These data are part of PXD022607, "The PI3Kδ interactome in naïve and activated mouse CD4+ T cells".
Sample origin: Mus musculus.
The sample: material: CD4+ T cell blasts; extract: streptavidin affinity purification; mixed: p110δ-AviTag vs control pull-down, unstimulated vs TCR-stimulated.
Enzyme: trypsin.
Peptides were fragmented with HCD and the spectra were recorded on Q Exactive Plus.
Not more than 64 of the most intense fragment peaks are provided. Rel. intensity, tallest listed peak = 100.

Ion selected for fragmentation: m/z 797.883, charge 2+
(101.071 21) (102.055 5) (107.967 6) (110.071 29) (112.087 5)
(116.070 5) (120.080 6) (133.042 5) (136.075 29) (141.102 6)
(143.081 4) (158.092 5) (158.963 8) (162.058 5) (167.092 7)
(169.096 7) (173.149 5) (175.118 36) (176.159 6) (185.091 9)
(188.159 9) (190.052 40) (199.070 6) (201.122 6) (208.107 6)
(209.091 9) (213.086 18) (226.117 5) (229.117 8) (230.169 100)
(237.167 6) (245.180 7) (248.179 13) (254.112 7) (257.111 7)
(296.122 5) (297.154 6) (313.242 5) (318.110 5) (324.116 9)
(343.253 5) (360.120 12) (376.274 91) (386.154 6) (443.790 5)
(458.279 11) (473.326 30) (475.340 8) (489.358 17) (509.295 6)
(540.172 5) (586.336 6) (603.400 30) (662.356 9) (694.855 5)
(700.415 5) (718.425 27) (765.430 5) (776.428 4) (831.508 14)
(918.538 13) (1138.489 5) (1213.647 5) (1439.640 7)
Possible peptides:
1) (+42.01)-M(+15.99)QPDM(+15.99)SLDNIK(+229.16) - 99%
Chemical formula: C63[13C]4H112N15[15N]O24S2
Calculated mass: 1593.7581 Da
Protein: Receptor-interacting serine/threonine-protein kinase 1 (Ripk1, Q60855)
Taxon: Mus musculus
Residues whose order the peaks leave open: P3-M5
Fragment matches: immonium Q at 101.071; a1 at 162.058; b1 at 190.052; whole tag at 230.169; b2-64 at 254.112; b2 at 318.110; int PDM(+15.99) at 360.120; y1 at 376.274; y2 at 489.358; y3 at 603.400; y4-18 at 700.415; y4 at 718.425; y5 at 831.508; y6 at 918.538; y9-64 at 1213.647